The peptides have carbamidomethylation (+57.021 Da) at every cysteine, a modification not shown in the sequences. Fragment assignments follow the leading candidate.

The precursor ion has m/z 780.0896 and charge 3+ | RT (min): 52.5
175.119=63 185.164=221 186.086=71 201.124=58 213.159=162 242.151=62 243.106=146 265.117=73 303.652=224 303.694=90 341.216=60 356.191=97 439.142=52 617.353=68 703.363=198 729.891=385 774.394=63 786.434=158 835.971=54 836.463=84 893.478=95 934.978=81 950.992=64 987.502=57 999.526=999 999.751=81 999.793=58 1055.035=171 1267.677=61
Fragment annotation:
| m/z | ion |
|---|---|
| 999.526 | y18^2+ |
| 729.891 | y13^2+ |
| 185.164 | a2 |
| 1055.035 | y19-NH3^2+ |
| 213.159 | b2 |
| 786.434 | y14^2+ |
| 893.478 | y16^2+ |
| 950.992 | y17^2+ |
| 175.119 | y1 |
| 341.216 | b3 |
| 835.971 | y15^2+ |
Interpretation: IVQPDDVIPEGFRSFVPPVAR 90%
Modified residues: none
Elemental formula: C108H168N28O30
Precursor error: -0.5 ppm
Bond coverage: 8 of 20
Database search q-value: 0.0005
Stretches of unproven order: I1-V2, P9-A20

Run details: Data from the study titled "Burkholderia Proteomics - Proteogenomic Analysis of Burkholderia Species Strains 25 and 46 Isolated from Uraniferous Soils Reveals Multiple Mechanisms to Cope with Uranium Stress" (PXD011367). Species sampled: Burkholderia sp. H5.7(2011). The protease used was trypsin. Mass spectrometer: Q Exactive.